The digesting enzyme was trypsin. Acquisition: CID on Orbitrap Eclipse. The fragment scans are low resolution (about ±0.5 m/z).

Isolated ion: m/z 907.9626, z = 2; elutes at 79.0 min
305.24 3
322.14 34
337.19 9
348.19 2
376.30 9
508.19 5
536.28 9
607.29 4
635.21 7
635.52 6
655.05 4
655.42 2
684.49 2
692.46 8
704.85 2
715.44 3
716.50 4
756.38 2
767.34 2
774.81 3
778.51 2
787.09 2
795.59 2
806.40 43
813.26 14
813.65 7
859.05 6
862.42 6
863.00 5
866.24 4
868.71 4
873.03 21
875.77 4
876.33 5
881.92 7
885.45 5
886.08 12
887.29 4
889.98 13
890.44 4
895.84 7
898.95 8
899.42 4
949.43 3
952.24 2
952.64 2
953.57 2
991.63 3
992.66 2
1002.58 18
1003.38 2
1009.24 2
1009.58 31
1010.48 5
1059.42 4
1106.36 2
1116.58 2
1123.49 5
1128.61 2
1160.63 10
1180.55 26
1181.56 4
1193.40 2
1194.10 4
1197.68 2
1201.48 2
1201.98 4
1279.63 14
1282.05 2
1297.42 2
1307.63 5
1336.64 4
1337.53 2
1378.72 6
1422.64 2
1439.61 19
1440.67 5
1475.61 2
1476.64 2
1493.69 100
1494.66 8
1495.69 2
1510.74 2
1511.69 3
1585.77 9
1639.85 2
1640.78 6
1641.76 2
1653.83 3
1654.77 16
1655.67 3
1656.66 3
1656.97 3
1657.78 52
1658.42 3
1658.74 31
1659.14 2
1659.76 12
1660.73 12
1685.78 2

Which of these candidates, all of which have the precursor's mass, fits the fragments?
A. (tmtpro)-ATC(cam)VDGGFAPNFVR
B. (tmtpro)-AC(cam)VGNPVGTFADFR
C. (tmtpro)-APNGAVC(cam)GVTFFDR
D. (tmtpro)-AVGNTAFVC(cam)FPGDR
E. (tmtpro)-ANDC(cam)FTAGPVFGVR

Candidate B: (tmtpro)-AC(cam)VGNPVGTFADFR. Matched b and y ions stand at 3 for A, 22 for B, 5 for C, 3 for D and 4 for E.

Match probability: 99%
Peaks accounted for: 1493.69 b12+, 806.40 b5+, 322.14 y2+, 1009.58 y9+, 1180.55 y11+, 1439.61 y13+, 1002.58 b7+, 813.26 y7+, 1279.63 y12+, 1160.63 b9+, 536.28 b2+, 376.30 b1+, 692.46 b4+, 898.95 precursor-H2O++, 1494.66 b12+ isotope, 635.21 b3+, 1378.72 b11+, 1640.78 b13+, 1307.63 b10+, 1010.48 y9+ isotope, 1440.67 y13+ isotope, 885.45 b6-H2O+, 1123.49 y10+, 607.29 a3+, 1059.42 b8+, 1181.56 y11+ isotope, 305.24 y2-NH3+, 756.38 y6+, 1422.64 y13-NH3+, 1641.76 b13+ isotope